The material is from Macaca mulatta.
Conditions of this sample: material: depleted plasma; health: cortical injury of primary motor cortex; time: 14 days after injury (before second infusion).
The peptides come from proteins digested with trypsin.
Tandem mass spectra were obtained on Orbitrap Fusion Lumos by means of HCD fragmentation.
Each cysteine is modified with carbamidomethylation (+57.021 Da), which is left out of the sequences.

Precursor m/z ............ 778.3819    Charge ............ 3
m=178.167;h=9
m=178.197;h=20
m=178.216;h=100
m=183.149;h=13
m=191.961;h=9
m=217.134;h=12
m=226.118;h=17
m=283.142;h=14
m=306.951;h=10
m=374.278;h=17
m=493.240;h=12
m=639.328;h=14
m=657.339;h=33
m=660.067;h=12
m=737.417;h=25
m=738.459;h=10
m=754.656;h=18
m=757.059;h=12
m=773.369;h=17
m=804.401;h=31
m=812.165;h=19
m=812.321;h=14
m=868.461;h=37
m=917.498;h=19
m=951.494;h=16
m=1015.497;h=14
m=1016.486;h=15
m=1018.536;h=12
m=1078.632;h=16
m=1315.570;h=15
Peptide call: (pyro)-QVGNKFFLTNGEM(ox)MTFDKVK - 0.50 / (pyro)-QVGNKFFLTNGEMM(ox)TFDKVK - 0.35
Positional isomers that this scan does not fully resolve.
Precursor neutral mass: 2332.124 Da
Identified fragments under the best match:
  374.278 y3
  737.417 y6
  868.461 y7
  1015.497 y8
  657.339 b6
  804.401 b7
  917.498 b8
  1018.536 b9
  951.494 y8-CH4SO
  493.240 b5-NH3
  639.328 b6-H2O